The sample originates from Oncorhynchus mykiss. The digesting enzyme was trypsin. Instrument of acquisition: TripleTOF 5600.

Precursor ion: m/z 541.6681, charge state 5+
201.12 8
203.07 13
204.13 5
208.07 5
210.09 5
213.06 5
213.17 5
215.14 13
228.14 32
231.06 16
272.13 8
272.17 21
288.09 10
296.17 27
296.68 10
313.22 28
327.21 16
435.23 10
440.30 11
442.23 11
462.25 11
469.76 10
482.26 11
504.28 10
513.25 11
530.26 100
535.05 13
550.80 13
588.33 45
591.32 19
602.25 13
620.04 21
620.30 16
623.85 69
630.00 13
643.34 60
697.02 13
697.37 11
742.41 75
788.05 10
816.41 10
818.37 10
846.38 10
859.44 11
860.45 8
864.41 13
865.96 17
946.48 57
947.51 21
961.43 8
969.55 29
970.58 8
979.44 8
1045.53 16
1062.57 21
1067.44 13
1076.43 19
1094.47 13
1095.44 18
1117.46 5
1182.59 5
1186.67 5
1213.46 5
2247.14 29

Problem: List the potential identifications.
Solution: NIDDGTSDRPYSHALVSGIDRYPR [99%]

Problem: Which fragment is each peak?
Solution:
272.17	y2 +PR
435.23	y3 +Y
296.17	y4++ +R
482.26	y8++
1062.57	y9 +V
588.33	y10++ +L
623.85	y11++ +A
865.96	y15++
697.02	y18+++ +SDR
2247.14	y20 +GT
788.05	y21+++ +D
228.14	b2 +NI
859.44	y7-NH3
946.48	y8-NH3
1045.53	y9-NH3